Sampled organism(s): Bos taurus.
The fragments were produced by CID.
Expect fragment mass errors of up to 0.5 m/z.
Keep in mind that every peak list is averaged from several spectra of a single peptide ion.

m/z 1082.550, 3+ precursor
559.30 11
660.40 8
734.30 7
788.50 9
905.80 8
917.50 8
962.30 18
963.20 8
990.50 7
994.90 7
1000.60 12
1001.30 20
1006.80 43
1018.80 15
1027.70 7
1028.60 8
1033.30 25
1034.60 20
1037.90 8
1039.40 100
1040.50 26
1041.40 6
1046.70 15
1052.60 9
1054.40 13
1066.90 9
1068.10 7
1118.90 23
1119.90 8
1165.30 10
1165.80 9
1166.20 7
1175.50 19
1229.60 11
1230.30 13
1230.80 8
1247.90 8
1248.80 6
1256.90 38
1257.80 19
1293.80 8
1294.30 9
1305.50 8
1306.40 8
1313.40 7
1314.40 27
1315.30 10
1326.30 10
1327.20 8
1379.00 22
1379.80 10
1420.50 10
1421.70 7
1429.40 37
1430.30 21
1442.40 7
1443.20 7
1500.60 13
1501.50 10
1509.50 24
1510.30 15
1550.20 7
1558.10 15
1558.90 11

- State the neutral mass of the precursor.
  The calculation (m/z − 1.00728) × 3 returns 3244.628 Da.

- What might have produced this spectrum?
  {"MPC[Carbamidomethyl]TEDYLSLILNRLC[Carbamidomethyl]VLHEKTPVSEK": "firm, 99%"}

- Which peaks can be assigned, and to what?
  y5 = 559.30; y6 = 660.40; b6 = 734.30; y7 = 788.50; y15++ = 905.80; y8 = 917.50; y16++ = 962.30; b16++ = 990.50; y25+++ = 1006.80; y17++ = 1018.80; y9 = 1054.40; y19++ = 1118.90; b19++ = 1165.30; y20++ = 1175.50; b20++ = 1229.60; y21-H2O++ = 1247.90; y21++ = 1256.90; b21++ = 1293.80; b11-H2O or y22-H2O++ = 1305.50; y22++ = 1314.40; y23++ = 1379.00; y24++ = 1429.40; b24++ = 1442.40; y25++ = 1509.50; b26++ = 1550.20; y26++ = 1558.10

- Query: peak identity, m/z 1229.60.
  The peak at m/z 1229.60 is the ion b20++, which here means the first 20 residues (MPCTEDYLSLILNRLCVLHE), charge 2+.